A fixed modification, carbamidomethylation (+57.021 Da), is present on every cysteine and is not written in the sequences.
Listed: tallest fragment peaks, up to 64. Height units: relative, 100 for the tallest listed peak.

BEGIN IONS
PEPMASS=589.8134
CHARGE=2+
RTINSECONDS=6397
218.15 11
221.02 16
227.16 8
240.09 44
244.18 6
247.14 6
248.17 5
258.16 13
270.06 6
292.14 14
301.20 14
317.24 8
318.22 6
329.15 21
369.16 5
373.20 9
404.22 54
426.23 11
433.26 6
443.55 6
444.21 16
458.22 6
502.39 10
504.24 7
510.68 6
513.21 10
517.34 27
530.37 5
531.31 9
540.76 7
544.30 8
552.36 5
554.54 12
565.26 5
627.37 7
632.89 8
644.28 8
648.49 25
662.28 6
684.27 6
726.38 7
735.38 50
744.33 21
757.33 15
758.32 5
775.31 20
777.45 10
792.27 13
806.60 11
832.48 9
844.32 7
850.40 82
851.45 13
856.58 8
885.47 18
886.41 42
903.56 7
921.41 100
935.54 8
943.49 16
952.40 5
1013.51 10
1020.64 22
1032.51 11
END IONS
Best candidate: ASVADSMLSVAK
Conf.: confident
Formula: C49H87N13O18S
Error: +9.3 ppm
Backbone bonds with an ion: 11 of 11
Measured neutral mass: 1177.612 Da
Residues the ladder does not order: none
Peak labels:
- y2, 218.15
- b3-H2O, 240.09
- b3, 258.16
- a4, 301.20
- y3, 317.24
- b4, 329.15
- y4, 404.22
- b5-H2O, 426.23
- b5, 444.21
- y10 2+, 510.68
- b6-H2O, 513.21
- y5, 517.34
- b6, 531.31
- y11 2+, 554.54
- b7-H2O, 644.28
- y6, 648.49
- b7, 662.28
- y7, 735.38
- b8-H2O, 757.33
- b8-H2O 13C, 758.32
- b8, 775.31
- b9-H2O, 844.32
- y8, 850.40
- y8 13C, 851.45
- y9-H2O, 903.56
- y9, 921.41
- b10-H2O, 943.49
- y10, 1020.64
- b11, 1032.51

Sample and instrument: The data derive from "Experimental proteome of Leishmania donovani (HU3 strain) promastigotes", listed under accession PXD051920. The sample was taken from Leishmania donovani. Sample conditions: strain: HU3; material: promastigote cells; time: mid-logarithmic growth phase; medium: RPMI with 10% fetal bovine serum and hemin. For digestion, trypsin was used. MS instrument: LTQ Orbitrap Velos. Expect fragment mass errors of up to 0.5 m/z.